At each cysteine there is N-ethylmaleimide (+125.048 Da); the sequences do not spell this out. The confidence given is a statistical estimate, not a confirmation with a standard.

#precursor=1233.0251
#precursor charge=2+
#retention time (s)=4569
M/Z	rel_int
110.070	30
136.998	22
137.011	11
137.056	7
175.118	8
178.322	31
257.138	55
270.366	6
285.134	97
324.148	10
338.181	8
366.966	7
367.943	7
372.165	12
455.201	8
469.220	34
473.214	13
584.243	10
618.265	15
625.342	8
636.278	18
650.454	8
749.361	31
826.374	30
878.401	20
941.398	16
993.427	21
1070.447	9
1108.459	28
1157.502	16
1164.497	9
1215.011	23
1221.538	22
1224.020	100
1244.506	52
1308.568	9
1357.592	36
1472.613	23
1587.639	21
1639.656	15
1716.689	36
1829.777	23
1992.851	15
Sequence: HFSTYLEDDISSEDIEDMYR (prob. 0.99)
Modified residues: none | Chemical formula: C106H153N25O41S | Calculated monoisotopic mass: 2464.0377 Da | Precursor error: -0.8 ppm | Share of listed intensity explained: 84% | Backbone bonds with an ion: 18 of 19 | Observed mass: 2464.036 Da
Fragment matches:
H immonium 110.07
y_1 175.12
a_2 257.14
b_2 285.13
y_2 338.18
b_3 372.17
b_4-18 455.20
y_3 469.22
b_4 473.21
y_4 584.24
b_5-18 618.27
b_5 636.28
b_6 749.36
y_6 826.37
b_7 878.40
y_7 941.40
b_8 993.43
y_8 1070.45
b_9 1108.46
y_19^2 1164.50
b_10 1221.54
p-18^2 1224.02
y_10 1244.51
b_11 1308.57
y_11 1357.59
y_12 1472.61
y_13 1587.64
b_14 1639.66
y_14 1716.69
y_15 1829.78
y_16 1992.85

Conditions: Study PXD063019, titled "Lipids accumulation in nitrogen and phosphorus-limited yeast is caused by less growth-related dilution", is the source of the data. Species in the dataset: Yarrowia lipolytica and Rhodotorula toruloides. Conditions of this sample: strain: IFO0880; material: cells; method: label-free data-dependent acquisition, Orbitrap Fusion Lumos. The digesting enzyme was trypsin. The method of fragmentation was HCD.